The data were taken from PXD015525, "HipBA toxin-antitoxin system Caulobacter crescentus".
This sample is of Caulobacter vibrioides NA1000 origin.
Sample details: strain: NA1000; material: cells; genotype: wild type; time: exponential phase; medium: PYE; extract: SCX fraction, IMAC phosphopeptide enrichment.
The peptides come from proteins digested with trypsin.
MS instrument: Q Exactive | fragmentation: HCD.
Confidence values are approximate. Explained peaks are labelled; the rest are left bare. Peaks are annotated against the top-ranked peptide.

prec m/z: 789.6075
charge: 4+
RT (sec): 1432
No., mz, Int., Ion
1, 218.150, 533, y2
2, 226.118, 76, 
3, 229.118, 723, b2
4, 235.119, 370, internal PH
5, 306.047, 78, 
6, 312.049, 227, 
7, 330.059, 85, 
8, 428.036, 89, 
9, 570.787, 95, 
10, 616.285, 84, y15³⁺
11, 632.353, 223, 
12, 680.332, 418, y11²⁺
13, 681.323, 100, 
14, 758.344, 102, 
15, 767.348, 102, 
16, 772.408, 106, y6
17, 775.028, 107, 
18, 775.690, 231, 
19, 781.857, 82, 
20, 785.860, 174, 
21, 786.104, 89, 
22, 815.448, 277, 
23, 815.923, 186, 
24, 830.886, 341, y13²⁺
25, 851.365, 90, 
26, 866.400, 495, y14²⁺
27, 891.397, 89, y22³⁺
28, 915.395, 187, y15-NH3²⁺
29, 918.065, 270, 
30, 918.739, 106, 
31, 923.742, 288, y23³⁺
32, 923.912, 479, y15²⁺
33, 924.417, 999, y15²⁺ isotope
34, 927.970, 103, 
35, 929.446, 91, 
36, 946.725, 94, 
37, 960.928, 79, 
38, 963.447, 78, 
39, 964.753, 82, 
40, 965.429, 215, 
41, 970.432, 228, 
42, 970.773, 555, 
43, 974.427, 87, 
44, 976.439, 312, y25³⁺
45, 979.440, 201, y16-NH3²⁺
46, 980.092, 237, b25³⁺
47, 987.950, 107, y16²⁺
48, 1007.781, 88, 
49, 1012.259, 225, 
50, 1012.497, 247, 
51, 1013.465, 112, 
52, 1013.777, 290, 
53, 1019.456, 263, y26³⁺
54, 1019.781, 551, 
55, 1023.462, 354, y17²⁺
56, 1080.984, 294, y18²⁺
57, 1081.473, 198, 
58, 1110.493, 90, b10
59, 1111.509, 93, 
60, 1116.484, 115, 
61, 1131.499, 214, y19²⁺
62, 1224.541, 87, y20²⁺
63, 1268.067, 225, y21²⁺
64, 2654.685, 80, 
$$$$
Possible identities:
1. VEGTPHSWTDAQDAWDQGRMDRWPDAK (almost certain, 99%)
Molecular formula: C136H195N41O45S; Calculated mass: 3154.3951 Da; Precursor mass error: +1.8 ppm; Matched intensity: 54%; Bond coverage: 16 of 26; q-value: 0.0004; Protein: phospholipase C (CCNA_03126, A0A0H3CCF7); Location: 112-138; Protein's organism: Caulobacter vibrioides; Precursor neutral mass: 3154.401 Da